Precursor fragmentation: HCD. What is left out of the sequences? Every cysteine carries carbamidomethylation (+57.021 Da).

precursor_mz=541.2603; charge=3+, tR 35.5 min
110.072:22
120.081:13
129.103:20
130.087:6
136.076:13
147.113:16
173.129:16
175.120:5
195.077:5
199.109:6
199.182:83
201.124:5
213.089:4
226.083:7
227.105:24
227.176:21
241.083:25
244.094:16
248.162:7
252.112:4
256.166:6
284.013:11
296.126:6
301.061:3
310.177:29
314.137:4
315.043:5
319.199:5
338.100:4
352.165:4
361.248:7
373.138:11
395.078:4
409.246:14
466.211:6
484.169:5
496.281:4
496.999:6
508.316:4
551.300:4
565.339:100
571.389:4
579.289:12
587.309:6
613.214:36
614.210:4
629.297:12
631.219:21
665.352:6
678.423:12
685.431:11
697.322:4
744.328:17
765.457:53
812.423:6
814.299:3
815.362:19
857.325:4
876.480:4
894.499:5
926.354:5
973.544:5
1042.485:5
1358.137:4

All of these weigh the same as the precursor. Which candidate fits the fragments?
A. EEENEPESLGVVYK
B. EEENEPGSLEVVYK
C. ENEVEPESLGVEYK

A: EEENEPESLGVVYK. Matched b and y ions stand at 11 for A, 7 for B and 4 for C.

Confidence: 0.99
Marked peaks: 565.339 y5+; 765.457 y7+; 613.214 b5-H2O+; 310.177 y2+; 241.083 b2-H2O+; 227.105 EP internal; 631.219 b5+; 129.103 y1-H2O+; 147.113 y1+; 173.129 SL-CO internal; 244.094 EN internal; 409.246 y3+; 136.076 immonium Y; 678.423 y6+; 373.138 EEN internal; 226.083 EN-H2O internal; 256.166 GVV internal; 199.109 EP-CO internal; 130.087 y1-NH3+; 296.126 PES-H2O internal; 973.544 y9-H2O+; 894.499 y8+; 926.354 b8-H2O+; 484.169 b4-H2O+; 201.124 SL internal; 496.281 y9++; 314.137 PES internal; 857.325 b7+; 508.316 y4+; 876.480 y8-H2O+